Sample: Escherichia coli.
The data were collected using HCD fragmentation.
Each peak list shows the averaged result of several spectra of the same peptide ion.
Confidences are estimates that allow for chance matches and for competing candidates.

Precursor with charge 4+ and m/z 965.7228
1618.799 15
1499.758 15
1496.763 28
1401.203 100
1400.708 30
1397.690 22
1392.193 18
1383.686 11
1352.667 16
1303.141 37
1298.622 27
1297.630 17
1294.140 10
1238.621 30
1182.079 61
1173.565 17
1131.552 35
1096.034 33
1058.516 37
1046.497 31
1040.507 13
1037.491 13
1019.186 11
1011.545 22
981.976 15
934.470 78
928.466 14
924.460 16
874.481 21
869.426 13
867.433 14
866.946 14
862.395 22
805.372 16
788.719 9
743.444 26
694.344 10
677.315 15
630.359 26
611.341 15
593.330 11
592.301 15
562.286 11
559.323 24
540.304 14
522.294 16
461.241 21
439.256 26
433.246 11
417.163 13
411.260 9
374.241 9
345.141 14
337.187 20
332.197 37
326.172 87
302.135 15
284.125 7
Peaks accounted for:
ion	m/z
y(3)	374.24
y(5)	559.32
y(6)	630.36
y(7)	743.44
y(8)	874.48
y(9)	1011.55
y(11) 2+	592.30
y(12)	1298.62
y(13)	1397.69
y(14)	1496.76
y(16) 2+	866.95
y(17) 2+	924.46
y(18) 2+	981.98
y(19) 2+	1046.50
y(20) 2+	1096.03
y(21) 2+	1131.55
y(22) 2+	1182.08
y(23) 2+	1238.62
y(24) 2+	1303.14
y(25) 2+	1352.67
y(26) 2+	1401.20
y(26) 3+	934.47
b(3)	332.20
b(4)	461.24
b(5)	562.29
b(6)	677.32
y(19)-H2O 2+	1037.49
y(24)-H2O 2+	1294.14
y(26)-H2O 2+	1392.19
b(22)-H2O 2+	1173.57
a(4)	433.25
int(Q[Deamidated]GP)	284.13
int(AET)	302.14
int(PVE)	326.17
int(AETD)	417.16
int(PVEI)	439.26
int(PVPVE)	522.29
int(PVEIT)	540.30
int(PVEITA)	611.34
y(16) 2+ 13C	867.43
Possible peptides:
#1 FLAETDQ[Deamidated]GPVPVEITAVEDDHVVVDGN[Deamidated]HMLAGQNLK: 99%
PTMs: deamidation on Q7 and deamidation on N27 | Bond coverage: 25 of 35 | From protein: FKBP-type peptidyl-prolyl cis-trans isomerase SlyD (slyD, P0A9K9) | Location: 96-131